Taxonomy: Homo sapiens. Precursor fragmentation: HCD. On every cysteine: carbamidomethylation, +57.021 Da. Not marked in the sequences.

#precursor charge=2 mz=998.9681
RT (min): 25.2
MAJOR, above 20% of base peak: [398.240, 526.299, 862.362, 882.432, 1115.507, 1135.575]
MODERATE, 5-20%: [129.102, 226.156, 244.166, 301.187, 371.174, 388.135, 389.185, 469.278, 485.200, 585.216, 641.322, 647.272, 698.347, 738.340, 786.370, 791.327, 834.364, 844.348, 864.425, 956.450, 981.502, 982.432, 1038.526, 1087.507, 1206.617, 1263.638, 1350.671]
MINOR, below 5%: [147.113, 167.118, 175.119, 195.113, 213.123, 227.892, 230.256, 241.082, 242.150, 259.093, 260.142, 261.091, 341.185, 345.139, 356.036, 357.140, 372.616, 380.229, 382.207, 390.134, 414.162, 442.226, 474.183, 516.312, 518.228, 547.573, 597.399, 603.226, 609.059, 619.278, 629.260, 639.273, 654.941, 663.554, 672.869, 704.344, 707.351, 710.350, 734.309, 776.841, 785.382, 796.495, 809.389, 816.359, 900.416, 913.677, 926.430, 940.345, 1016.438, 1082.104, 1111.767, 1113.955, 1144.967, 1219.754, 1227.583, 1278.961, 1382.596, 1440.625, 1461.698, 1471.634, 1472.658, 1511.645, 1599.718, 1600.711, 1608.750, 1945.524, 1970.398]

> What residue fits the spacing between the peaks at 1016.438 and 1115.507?
A difference of 99.069 is observed; it matches valine (V), residue mass 99.068.

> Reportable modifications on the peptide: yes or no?
Yes, it has deamidation on N15.

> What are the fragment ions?
129.10 y1-H2O, 147.11 y1, 226.16 y2-H2O, 241.08 internal-EE-H2O, 244.17 y2, 259.09 internal-EE, 260.14 b2, 261.09 internal-ME, 301.19 y3, 341.19 internal-GVPS, 345.14 internal-ESGA, 357.14 internal-PSGN[+0.9840], 371.17 b3-H2O, 380.23 y4-H2O, 388.14 internal-EEE, 389.19 b3, 390.13 internal-MEE, 398.24 y4, 414.16 internal-PSGN[+0.9840]G, 469.28 y5, 485.20 internal-PSGN[+0.9840]GA, 518.23 b4, 526.30 y6, 619.28 a5, 629.26 b5-H2O, 641.32 y7, 647.27 b5, 698.35 y8, 734.31 b6, 785.38 y9, 791.33 b7, 834.36 a8, 844.35 b8-H2O, 862.36 b8, 864.43 y10-H2O, 882.43 y10, 981.50 y11, 1016.44 b10, 1038.53 y12, 1087.51 a11, 1115.51 b11, 1135.58 y13, 1206.62 y14, 1263.64 y15, 1350.67 y16, 1461.70 y17-H2O, 1471.63 b15, 1511.65 b16-NH3, 1608.75 y18

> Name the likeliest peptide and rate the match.
KMEEESGAPGVPSGN[+0.9840]GAPGPK 99%